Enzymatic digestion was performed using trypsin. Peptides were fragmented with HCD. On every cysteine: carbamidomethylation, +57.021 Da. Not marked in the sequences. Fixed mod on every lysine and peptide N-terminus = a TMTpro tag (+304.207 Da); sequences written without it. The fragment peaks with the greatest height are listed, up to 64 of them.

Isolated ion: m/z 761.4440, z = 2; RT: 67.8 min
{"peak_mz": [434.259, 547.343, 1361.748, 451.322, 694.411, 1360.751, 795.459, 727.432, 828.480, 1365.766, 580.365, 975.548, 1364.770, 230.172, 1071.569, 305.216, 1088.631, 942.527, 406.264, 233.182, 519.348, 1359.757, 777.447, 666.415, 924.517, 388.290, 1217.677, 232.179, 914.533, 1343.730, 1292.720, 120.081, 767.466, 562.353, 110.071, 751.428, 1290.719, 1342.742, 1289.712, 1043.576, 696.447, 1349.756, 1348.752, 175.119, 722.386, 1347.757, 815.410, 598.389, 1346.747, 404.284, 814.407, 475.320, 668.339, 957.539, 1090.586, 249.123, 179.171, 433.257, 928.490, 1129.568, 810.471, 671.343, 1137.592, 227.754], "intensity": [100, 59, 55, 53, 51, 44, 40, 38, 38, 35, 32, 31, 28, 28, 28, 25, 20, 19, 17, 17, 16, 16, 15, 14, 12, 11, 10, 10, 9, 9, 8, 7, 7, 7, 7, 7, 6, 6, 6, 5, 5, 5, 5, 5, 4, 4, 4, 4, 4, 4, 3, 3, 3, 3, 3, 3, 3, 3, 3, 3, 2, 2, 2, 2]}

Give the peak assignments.
451.322 (y1), 580.365 (y2), 727.432 (y3), 828.480 (y4), 975.548 (y5), 1088.631 (y6), 434.259 (b1), 547.343 (b2), 694.411 (b3), 795.459 (b4), 942.527 (b5), 1071.569 (b6), 562.353 (y2-H2O), 810.471 (y4-H2O), 957.539 (y5-H2O), 777.447 (b4-H2O), 924.517 (b5-H2O), 406.264 (a1), 519.348 (a2), 666.415 (a3), 767.466 (a4), 914.533 (a5), 1043.576 (a6), 249.123 (FT internal), 120.081 (Imm-F), 305.216 (whole tag)

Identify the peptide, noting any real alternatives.
1. EIFTFEK (prob. 99%)

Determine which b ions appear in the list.
b1, b2, b3, b4, b5 and b6.

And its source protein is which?
Erbin (ERBIN, Q96RT1), residues 40 to 46.

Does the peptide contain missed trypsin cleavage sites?
Zero missed sites.